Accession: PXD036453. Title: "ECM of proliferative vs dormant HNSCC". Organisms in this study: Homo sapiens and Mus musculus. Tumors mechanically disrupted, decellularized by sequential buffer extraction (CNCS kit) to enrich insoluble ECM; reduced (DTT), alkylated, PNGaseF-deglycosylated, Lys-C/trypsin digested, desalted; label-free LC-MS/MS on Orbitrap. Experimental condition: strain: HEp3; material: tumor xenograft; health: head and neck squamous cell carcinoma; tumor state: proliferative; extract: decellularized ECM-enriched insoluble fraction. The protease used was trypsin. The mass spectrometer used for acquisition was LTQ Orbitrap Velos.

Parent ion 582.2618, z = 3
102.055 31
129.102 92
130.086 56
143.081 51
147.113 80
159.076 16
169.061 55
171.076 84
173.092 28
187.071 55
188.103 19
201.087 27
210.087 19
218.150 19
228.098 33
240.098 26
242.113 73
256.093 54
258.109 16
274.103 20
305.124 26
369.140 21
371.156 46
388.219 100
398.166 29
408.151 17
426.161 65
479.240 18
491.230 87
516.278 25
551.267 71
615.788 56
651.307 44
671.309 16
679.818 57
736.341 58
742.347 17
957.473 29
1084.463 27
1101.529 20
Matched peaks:
147.113  y1 +K
218.150  y2 +A
388.219  y4 +P[+15.9949]G
516.278  y6 +GA
957.473  y10
479.240  y10 2+
1101.529  y12 +GS
551.267  y12 2+
615.788  y13 2+ +E
651.307  y14 2+ +A
679.818  y15 2+ +G
736.341  y16 2+ +P[+15.9949]
491.230  y16 3+
187.071  b2 +EG
274.103  b3 +S
129.102  y1-H2O
130.086  y1-NH3
671.309  y15-NH3 2+
169.061  b2-H2O
256.093  b3-H2O
369.140  b4-H2O
426.161  b5-H2O
102.055  a1
159.076  a2
143.081  int(P[+15.9949]G-CO)
171.076  int(P[+15.9949]G)
173.092  int(SP[+15.9949]-CO)
201.087  int(SP[+15.9949])
240.098  int(GSP[+15.9949]-H2O)
242.113  int(P[+15.9949]GA)
258.109  int(GSP[+15.9949])
371.156  int(P[+15.9949]GAE)
Peptide call: EGSP[+15.9949]GAEGSP[+15.9949]GRDGAP[+15.9949]GAK
Probability: 75%